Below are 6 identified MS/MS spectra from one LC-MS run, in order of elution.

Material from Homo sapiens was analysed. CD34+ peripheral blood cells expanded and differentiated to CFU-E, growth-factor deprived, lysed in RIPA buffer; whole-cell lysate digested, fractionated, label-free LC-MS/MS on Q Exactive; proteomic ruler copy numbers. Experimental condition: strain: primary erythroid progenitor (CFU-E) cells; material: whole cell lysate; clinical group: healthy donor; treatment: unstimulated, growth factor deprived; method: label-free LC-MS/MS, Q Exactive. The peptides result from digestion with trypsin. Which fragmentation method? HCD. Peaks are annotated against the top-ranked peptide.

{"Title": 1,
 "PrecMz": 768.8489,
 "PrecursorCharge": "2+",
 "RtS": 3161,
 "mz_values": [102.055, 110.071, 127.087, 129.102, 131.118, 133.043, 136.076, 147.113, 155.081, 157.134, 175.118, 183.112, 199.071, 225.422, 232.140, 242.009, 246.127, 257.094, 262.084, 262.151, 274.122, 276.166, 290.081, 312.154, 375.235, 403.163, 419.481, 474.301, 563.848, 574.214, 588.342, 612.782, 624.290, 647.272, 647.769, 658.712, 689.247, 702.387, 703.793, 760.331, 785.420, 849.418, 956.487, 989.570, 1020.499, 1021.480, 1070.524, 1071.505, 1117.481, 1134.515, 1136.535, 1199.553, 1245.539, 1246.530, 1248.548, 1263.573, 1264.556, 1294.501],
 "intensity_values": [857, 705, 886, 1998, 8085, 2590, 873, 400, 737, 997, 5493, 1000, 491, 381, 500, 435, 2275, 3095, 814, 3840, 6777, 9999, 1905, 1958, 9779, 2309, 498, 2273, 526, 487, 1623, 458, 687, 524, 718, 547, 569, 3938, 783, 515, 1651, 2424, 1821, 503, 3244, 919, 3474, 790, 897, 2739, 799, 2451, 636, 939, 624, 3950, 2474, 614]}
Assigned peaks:
175.118	y1
276.166	y2
375.235	y3
474.301	y4
588.342	y5
702.387	y6
849.418	y7
1263.573	y11
274.122	b2
403.163	b3
785.420	y7-CH4SO
956.487	y9-CH4SO
1070.524	y10-CH4SO
1246.530	y11-NH3
703.793	y12-NH3++
246.127	a2
760.331	prec-NH3++
262.084	internal-NM[Oxidation]
290.081	internal-C[Carbamidomethyl]E
102.055	immonium E
133.043	immonium C(cam)
First choice: LC[Carbamidomethyl]ENGNM[Oxidation]NNVVTR, probability 99%

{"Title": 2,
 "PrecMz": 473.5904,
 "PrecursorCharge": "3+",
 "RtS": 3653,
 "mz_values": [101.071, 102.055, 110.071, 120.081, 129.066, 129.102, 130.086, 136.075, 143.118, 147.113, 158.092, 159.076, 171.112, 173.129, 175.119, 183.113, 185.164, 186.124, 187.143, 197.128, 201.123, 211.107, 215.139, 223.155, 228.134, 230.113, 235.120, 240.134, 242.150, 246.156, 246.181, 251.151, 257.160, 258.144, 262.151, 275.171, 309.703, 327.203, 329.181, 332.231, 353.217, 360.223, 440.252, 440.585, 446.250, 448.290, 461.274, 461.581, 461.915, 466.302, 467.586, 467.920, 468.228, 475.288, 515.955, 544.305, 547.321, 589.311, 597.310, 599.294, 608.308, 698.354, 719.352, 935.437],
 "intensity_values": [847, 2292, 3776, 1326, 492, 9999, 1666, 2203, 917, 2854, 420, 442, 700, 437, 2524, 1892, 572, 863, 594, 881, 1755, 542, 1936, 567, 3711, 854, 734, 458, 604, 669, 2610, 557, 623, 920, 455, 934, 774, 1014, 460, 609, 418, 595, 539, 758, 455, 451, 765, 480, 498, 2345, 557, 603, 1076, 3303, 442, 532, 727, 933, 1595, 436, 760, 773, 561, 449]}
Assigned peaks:
147.113	y1
332.231	y3
461.274	y4
608.308	y5
935.437	y8
468.228	y8++
129.102	y1-H2O
130.086	y1-NH3
544.305	y5-CH4SO
719.352	y6-H2O
353.217	b3-H2O
466.302	b4-H2O
102.055	a1
215.139	a2
467.586	prec-H2O+++
467.920	prec-NH3+++
First choice: EIKLPTEM[Oxidation]EGKK, probability 90%

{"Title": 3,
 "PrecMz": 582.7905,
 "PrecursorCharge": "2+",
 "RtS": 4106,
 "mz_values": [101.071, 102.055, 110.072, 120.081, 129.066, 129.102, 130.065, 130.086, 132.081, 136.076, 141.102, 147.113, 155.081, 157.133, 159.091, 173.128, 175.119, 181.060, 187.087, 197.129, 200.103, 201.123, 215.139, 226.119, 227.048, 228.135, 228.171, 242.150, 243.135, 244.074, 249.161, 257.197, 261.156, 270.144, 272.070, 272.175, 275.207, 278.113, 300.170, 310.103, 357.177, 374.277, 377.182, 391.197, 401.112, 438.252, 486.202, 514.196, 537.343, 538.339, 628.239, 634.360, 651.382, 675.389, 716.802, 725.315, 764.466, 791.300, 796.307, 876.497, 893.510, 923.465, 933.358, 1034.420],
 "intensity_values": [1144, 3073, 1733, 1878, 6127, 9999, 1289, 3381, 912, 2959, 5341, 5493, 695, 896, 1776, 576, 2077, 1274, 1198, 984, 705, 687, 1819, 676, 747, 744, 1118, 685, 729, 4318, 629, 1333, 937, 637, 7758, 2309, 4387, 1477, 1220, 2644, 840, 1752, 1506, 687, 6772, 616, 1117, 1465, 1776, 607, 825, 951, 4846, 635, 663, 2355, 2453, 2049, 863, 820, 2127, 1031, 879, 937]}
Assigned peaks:
147.113	y1
275.207	y2
374.277	y3
537.343	y4
651.382	y5
764.466	y6
893.510	y7
272.070	b2
401.112	b3
514.196	b4
628.239	b5
791.300	b6
129.102	y1-H2O
130.086	y1-NH3
257.197	y2-H2O
634.360	y5-NH3
438.252	y7-H2O++
244.074	a2
486.202	a4
215.139	internal-EI-CO
228.135	internal-IN
228.171	internal-VK
243.135	internal-EI
278.113	internal-NY
357.177	internal-EIN
377.182	internal-NYV
391.197	internal-INY
101.071	immonium Q
102.055	immonium E
136.076	immonium Y
First choice: [Gln->pyro-Glu]-QC[Carbamidomethyl]EINYVKK, probability 99%

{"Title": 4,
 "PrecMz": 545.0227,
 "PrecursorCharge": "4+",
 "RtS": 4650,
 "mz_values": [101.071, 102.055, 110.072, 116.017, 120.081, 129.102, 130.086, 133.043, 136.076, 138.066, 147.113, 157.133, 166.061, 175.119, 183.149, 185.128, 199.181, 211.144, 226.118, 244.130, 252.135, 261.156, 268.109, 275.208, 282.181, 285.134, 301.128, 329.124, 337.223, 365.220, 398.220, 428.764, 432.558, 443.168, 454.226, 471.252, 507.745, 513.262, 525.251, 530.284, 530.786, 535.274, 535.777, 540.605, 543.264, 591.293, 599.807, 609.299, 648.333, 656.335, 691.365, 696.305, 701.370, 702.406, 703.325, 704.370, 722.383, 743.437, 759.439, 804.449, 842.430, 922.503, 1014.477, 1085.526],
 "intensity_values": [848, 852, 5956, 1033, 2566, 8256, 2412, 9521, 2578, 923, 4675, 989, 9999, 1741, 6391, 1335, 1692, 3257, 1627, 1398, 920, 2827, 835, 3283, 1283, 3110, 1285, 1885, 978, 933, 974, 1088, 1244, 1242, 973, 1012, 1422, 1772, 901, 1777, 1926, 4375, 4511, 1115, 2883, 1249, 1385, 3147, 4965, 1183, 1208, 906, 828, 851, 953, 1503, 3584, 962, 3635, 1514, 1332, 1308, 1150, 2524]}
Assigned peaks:
147.113	y1
275.208	y2
656.335	y5
842.430	y7
1014.477	y9
507.745	y9++
1085.526	y10
543.264	y10++
599.807	y11++
648.333	y12++
432.558	y12+++
609.299	b6
722.383	b7
129.102	y1-H2O
130.086	y1-NH3
591.293	b6-H2O
704.370	b7-H2O
101.071	a1
252.135	internal-PPG
282.181	internal-PLA
365.220	internal-PPGL
454.226	internal-PLAGN[Deamidated]
525.251	internal-PPGLC[Carbamidomethyl]
102.055	immonium E
110.072	immonium H
133.043	immonium C(cam)
First choice: QQTPPGLC[Carbamidomethyl]PLAGN[Deamidated]SVHEDKK, probability 99%

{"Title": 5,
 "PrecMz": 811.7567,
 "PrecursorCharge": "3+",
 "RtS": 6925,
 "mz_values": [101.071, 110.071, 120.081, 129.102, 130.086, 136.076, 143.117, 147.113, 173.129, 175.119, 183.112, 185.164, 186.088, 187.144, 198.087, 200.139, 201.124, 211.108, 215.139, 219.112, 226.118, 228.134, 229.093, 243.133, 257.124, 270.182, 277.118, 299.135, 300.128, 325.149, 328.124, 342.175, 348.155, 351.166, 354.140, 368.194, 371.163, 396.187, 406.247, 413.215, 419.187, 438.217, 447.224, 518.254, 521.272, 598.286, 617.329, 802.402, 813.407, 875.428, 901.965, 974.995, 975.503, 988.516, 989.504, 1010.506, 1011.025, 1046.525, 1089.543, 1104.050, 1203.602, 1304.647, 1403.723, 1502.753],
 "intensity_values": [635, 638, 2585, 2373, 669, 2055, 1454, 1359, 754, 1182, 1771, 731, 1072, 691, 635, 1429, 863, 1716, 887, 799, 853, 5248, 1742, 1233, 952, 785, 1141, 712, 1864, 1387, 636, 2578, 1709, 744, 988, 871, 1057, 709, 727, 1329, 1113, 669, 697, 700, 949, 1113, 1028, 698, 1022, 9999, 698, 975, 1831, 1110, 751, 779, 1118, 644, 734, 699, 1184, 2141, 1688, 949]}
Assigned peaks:
147.113	y1
406.247	y3
521.272	y4
875.428	y7
438.217	y7++
988.516	y8
1089.543	y9
1203.602	y10
1304.647	y11
1403.723	y12
974.995	y17++
1010.506	y18++
228.134	b2
342.175	b3
413.215	b4
129.102	y1-H2O
130.086	y1-NH3
211.108	b2-NH3
325.149	b3-NH3
396.187	b4-NH3
200.139	a2
173.129	internal-VT-CO
183.112	internal-VT-H2O
186.088	internal-NA
187.144	internal-TI-CO
201.124	internal-VT
215.139	internal-TI
219.112	internal-AF
226.118	internal-PQ
229.093	internal-NN
257.124	internal-NAA
270.182	internal-AVV
277.118	internal-FE
300.128	internal-NNA
348.155	internal-AFE
447.224	internal-FEAV
598.286	internal-PQEDK
101.071	immonium Q
120.081	immonium F
975.503	y17++ 13C
First choice: INNAAFEAVVVTNTIPQEDKMK as its M+1 isotope, probability 90%

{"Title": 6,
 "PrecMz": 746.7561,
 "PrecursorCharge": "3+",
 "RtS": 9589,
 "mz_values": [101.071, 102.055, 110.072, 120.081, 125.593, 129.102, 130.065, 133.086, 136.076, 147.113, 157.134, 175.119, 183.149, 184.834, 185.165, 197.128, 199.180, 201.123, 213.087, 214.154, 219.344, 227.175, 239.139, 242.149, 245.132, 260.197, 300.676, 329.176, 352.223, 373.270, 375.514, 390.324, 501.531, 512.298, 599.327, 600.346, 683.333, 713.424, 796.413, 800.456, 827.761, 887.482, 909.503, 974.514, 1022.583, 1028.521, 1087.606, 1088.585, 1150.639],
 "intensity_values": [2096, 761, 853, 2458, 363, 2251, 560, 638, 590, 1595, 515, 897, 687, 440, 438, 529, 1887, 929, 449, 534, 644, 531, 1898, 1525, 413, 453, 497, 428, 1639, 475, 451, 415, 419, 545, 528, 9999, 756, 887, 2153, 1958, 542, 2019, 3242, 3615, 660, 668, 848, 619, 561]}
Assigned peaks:
175.119	y1
600.346	y5
300.676	y5++
713.424	y6
800.456	y7
887.482	y8
974.514	y9
1087.606	y10
227.175	b2
796.413	b9
909.503	b10
1022.583	b11
1150.639	b12
599.327	y11-H2O++
199.180	a2
201.123	internal-LS
214.154	internal-LQ-CO
242.149	internal-LQ
101.071	immonium Q
First choice: LLGPSAAADILQLSSSLPLQSR as its M+1 isotope, probability 90%